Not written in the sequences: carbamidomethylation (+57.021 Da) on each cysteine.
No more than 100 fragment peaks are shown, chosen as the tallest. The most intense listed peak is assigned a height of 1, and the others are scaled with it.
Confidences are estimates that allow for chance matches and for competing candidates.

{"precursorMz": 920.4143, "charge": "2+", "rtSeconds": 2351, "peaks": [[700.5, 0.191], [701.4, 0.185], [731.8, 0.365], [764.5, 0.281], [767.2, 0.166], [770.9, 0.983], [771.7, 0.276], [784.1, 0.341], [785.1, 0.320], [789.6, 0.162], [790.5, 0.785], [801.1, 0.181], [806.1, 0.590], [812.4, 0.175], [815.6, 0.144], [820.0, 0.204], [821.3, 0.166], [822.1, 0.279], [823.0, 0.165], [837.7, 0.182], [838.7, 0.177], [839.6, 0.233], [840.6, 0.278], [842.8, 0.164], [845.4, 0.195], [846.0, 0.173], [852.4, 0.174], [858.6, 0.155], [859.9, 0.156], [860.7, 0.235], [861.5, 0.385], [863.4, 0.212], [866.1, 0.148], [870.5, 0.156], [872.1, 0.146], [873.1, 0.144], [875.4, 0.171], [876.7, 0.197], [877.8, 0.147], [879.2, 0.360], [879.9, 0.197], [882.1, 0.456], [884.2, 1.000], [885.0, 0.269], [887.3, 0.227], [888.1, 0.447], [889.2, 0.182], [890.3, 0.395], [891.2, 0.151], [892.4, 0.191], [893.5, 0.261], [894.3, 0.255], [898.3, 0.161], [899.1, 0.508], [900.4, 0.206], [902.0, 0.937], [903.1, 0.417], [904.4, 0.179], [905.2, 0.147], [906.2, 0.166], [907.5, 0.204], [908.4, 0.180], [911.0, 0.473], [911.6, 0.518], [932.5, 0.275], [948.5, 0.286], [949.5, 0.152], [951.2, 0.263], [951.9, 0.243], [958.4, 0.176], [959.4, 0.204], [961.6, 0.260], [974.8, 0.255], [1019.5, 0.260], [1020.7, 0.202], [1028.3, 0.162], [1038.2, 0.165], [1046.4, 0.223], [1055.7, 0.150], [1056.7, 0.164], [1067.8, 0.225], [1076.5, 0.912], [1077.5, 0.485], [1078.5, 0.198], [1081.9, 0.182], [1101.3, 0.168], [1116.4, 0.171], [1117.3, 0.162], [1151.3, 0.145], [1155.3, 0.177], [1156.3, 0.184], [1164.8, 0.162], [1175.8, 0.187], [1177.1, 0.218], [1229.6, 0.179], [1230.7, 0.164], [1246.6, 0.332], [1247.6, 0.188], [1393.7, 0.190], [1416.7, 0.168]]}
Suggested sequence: FLWM(+15.99)GLGSACNYYNK (99%)
PTMs: oxidation on M4; Calculated monoisotopic mass: 1838.8120 Da; Matched intensity: 20%; Backbone bonds with an ion: 8 of 14; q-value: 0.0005; Protein match: Aromatase (CYP19A1, O46512); Observed mass: 1838.814 Da
Fragment ions: b_6+ (764.5) | y_13++ (790.5) | y_6+ (861.5) | prec-H2O++ (911.6) | y_7+ (932.5) | b_9-H2O+ (961.6) | y_8+ (1019.5) | y_8+ 13C (1020.7) | y_9+ (1076.5) | y_9+ 13C (1077.5) | y_11+ (1246.6) | y_11+ 13C (1247.6) | y_12+ (1393.7) | b_12+ (1416.7)

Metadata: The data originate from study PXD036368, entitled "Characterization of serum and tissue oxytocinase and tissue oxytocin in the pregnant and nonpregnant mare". The sample under study is from Equus caballus. The digestion used trypsin. Spectrometer: Orbitrap Fusion. Fragment m/z values are accurate only to about 0.5.